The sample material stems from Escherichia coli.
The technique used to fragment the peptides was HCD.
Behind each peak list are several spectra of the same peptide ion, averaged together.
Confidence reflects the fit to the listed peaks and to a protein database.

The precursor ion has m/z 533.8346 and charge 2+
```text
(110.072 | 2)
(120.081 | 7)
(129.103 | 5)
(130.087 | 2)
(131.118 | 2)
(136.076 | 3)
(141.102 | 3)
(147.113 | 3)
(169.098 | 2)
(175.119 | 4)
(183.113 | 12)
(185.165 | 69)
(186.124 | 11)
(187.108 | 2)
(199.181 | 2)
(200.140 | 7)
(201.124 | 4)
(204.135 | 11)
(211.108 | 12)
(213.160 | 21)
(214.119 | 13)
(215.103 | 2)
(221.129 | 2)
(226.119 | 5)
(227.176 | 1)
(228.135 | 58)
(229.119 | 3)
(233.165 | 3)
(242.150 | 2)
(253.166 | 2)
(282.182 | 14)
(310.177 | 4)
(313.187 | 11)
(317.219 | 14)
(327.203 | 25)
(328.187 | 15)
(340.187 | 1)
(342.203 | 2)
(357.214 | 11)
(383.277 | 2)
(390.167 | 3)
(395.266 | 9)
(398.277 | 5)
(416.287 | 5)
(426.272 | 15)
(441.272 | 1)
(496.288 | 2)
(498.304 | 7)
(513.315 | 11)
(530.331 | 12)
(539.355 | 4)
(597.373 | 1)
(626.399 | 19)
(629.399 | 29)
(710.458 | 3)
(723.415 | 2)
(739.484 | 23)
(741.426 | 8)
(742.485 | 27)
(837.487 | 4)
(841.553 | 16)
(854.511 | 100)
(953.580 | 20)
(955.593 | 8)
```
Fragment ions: 357.21 y3 +PQL; 513.32 y4 +R; 626.40 y5 +L; 739.48 y6 +L; 854.51 y7 +D; 953.58 y8 +V; 213.16 b2 +IV; 328.19 b3 +D; 441.27 b4 +L; 710.46 b6 +LR; 242.15 y2-H2O; 340.19 y3-NH3; 496.29 y4-NH3; 837.49 y7-NH3; 310.18 b3-H2O; 185.17 a2; 187.11 internal VD-CO; 199.18 internal LL-CO; 201.12 internal DL-CO; 215.10 internal VD; 226.12 internal PQ; 227.18 internal LL; 229.12 internal DL; 342.20 internal DLL; 383.28 internal LLR; 498.30 internal DLLR
Best match: IVDLLRPQL 0.99
Elemental formula: C49H87N13O13
From protein: Iron uptake system component EfeO (efeO, P0AB24)
Position in protein: 301-309
Protein's organism: Escherichia coli
Residues the ladder does not order: P7-L9